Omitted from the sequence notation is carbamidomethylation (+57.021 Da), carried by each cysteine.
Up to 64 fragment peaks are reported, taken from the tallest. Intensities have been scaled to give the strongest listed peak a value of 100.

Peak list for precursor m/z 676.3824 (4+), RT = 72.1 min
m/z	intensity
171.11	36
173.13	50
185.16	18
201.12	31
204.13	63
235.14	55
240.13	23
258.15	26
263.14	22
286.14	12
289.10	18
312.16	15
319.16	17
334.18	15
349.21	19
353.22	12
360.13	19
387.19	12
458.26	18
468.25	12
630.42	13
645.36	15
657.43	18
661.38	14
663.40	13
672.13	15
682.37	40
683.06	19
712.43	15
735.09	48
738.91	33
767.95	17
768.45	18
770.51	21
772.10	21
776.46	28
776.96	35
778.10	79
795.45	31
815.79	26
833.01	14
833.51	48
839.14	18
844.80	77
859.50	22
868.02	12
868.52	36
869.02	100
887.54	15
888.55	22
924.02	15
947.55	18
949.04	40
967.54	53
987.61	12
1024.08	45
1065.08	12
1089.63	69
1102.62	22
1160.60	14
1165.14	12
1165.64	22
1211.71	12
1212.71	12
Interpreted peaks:
m/z 204.13: y2 +GK
m/z 319.16: y3 +D
m/z 682.37: y13++
m/z 738.91: y14++ +I
m/z 795.45: y15++ +L
m/z 859.50: y16++ +K
m/z 924.02: y17++ +E
m/z 967.54: y18++ +S
m/z 645.36: y18+++
m/z 1024.08: y19++ +L
m/z 683.06: y19+++
m/z 735.09: y21+++ +GV
m/z 778.10: y22+++ +E
m/z 815.79: y23+++ +L
m/z 844.80: y24+++ +S
m/z 171.11: b2 +GL
m/z 258.15: b3 +S
m/z 240.13: b3-H2O
m/z 353.22: b4-H2O
m/z 672.13: precursor-NH3++++
m/z 173.13: int. LS-CO
m/z 201.12: int. LS
m/z 286.14: int. EGV
m/z 387.19: int. SLEG
m/z 458.26: int. LSEK
Best match: GLSLEGVLSEKLIGFNSRLVATVDGK
Reliability: 0.99
Molecular formula: C120H204N32O38
Calculated monoisotopic mass: 2701.5014 Da
Mass error: -0.3 ppm
Explained intensity: 47%
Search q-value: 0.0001
Stretches of unproven order: G1-L2, G6-V7, G14-V23, G25-K26

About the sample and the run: organism=Drosophila melanogaster. Sample details: material: ovary; genotype: transgenic Zucchini-TurboID; treatment: bait: Zucchini-TurboID; extract: streptavidin-enriched biotinylated peptides. The protease used was trypsin. Acquisition details: instrument Orbitrap Eclipse, fragmentation HCD.